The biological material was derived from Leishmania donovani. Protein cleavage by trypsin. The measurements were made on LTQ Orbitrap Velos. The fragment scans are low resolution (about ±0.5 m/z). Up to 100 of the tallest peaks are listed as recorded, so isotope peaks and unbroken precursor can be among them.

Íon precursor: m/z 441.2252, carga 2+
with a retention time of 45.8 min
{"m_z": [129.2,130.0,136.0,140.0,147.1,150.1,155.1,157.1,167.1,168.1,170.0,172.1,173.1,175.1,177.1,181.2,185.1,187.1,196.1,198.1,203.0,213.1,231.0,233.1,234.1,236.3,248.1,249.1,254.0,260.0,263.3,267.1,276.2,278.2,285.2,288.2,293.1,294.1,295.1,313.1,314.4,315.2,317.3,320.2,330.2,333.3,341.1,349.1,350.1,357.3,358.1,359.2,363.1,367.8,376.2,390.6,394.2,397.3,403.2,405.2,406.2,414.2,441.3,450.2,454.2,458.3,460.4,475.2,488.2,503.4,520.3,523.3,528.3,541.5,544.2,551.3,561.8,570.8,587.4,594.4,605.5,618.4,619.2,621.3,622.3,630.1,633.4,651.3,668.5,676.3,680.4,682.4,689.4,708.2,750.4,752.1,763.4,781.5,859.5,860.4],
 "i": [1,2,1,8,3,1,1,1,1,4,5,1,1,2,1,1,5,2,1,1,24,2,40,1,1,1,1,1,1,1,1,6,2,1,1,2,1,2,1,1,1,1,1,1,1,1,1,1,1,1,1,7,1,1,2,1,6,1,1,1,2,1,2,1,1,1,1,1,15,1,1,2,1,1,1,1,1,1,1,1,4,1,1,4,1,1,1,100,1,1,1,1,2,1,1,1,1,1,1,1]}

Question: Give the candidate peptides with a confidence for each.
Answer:
1) TEYEALR: firm

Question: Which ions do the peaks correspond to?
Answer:
- 175.1: y1
- 288.2: y2
- 359.2: y3
- 488.2: y4
- 651.3: y5
- 231.0: b2
- 394.2: b3
- 213.1: b2-H2O
- 203.0: a2

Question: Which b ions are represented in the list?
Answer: b2 and b3.

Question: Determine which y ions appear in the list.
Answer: y1, y2, y3, y4 and y5.

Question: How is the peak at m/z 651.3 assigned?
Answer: The signal at m/z 651.3 corresponds to y5, namely the last 5 residues (YEALR), charge 1+.

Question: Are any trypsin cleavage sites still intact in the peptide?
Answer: None were missed.